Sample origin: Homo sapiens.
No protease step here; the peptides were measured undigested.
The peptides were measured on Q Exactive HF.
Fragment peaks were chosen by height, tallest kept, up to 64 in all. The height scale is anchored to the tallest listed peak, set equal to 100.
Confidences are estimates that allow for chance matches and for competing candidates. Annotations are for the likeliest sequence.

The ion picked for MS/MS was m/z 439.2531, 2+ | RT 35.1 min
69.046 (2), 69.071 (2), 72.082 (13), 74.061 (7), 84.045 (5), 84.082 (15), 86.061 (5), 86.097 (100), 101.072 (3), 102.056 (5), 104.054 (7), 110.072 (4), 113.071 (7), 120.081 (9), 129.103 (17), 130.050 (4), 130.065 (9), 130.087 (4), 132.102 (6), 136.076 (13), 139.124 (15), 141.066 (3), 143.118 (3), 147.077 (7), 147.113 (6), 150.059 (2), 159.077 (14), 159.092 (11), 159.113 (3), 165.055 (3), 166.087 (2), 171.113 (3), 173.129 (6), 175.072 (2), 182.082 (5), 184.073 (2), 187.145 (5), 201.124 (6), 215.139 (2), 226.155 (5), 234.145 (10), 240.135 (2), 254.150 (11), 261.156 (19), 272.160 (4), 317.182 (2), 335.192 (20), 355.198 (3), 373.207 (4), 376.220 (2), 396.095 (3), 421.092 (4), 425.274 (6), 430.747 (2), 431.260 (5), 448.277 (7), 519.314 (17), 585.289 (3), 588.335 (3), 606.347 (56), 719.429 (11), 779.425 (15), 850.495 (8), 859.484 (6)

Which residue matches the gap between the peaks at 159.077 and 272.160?
The two peaks differ by 113.083; this matches leucine or isoleucine (L/I), residue mass 113.084.

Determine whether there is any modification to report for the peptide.
No.

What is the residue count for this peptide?
It contains 9 residues.

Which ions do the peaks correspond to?
74.061 immonium T
84.082 immonium K-17
86.097 immonium L/I
129.103 y(1)-18
130.087 y(1)-17
141.066 b(2)-18
147.113 y(1)
159.077 b(2)
173.129 internal IS-28
187.145 internal TI-28
201.124 internal IS
215.139 internal TI
234.145 y(2)
254.150 b(3)-18
272.160 b(3)
317.182 y(3)-18
335.192 y(3)
373.207 internal TISA
448.277 y(4)
519.314 y(5)
588.335 y(6)-18
606.347 y(6)
719.429 y(7)

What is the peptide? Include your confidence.
GTISAITSK
Match confidence: secure

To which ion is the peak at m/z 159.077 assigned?
m/z 159.077 is due to b(2), that is, the first 2 residues (GT), charge 1+.